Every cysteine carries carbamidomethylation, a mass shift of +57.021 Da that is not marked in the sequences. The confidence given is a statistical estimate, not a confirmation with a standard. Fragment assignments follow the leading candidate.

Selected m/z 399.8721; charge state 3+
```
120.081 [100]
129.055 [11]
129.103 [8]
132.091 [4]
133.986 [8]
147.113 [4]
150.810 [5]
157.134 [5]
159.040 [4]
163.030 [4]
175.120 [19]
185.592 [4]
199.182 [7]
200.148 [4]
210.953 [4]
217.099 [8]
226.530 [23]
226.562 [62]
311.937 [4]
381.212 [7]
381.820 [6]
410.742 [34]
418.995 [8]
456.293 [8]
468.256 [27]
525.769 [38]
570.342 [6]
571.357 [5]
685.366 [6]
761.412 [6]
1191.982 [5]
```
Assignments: 120.081 (Imm-F), 175.120 (y1), 410.742 (y7++), 468.256 (y8++), 525.769 (y9++)
Peptide call: FDDGSRVVFR [probable]
PTMs: none
Chemical formula: C53H80N16O16
Monoisotopic mass: 1196.5938 Da
Error: +0.5 ppm
Matched intensity: 49%
Bonds covered: 4 of 9
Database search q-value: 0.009
Protein match: phosphoglucomutase (alpha-D-glucose-1,6-bisphosphate-dependent) (FOMPIDRAFT_1022996, S8EFE5)
Protein positions: 495-504
Order taken from the database: G4-F9

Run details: organism=Fomitopsis pinicola. Shotgun proteomics compared the brown-rot fungus Fomitopsis pinicola grown in solid-state culture on pine wood under normoxia (air) and anoxia (nitrogen). The aim was to characterise the molecular changes, including wood-degrading enzymes, induced by each atmosphere. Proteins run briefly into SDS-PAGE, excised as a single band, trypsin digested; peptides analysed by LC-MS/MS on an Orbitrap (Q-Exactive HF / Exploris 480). Proteins were cut into peptides with trypsin. Acquisition instrument: Orbitrap Exploris 480.